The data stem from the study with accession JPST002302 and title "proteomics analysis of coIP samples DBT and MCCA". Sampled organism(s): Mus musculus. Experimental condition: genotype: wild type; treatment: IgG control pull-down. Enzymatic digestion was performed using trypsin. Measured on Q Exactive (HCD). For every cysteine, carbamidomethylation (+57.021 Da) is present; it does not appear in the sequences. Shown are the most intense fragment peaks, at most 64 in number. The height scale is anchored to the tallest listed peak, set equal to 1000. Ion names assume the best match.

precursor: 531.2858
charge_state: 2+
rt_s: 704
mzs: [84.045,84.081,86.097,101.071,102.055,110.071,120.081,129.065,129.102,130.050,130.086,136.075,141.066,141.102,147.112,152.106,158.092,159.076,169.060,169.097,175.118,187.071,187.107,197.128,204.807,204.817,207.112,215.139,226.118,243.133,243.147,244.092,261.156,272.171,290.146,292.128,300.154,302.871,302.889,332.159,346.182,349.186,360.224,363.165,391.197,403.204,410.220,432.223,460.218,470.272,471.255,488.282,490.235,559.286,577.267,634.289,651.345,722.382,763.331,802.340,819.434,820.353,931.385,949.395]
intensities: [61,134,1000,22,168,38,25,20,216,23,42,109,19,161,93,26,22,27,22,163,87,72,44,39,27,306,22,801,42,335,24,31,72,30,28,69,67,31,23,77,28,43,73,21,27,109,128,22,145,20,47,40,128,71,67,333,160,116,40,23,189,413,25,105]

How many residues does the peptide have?
Its length is 9 residues.

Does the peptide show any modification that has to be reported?
No.

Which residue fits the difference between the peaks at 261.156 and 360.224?
Measured gap 99.068 versus residue mass 99.068: a match to valine (V).

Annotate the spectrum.
imm E-H2O (84.045); imm K-NH3 (84.081); imm L/I (86.097); imm Q (101.071); imm E (102.055); y1-H2O (129.102); y1-NH3 (130.086); imm Y (136.075); PA-CO internal (141.102); y1 (147.112); PA internal (169.097); a2 (215.139); b2 (243.133); y2-H2O (243.147); y2 (261.156); YQ internal (292.128); PAY internal (332.159); y3 (360.224); AYQ internal (363.165); YQV internal (391.197); y7²⁺ (410.220); PAYQ internal (460.218); y4-H2O (470.272); y4-NH3 (471.255); y4 (488.282); PAYQV internal (559.286); y5 (651.345); y6 (722.382); y7 (819.434)

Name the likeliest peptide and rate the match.
1. LEPAYQVNK	99%

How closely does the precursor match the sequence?
Referenced to the computed m/z of 531.2849, the error is +1.6 ppm.

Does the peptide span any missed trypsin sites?
Zero missed sites.

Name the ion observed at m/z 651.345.
You are looking at y5 at m/z 651.345, which corresponds to the last 5 residues (YQVNK), charge 1+.

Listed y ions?
y1, y2, y3, y4, y5, y6 and y7.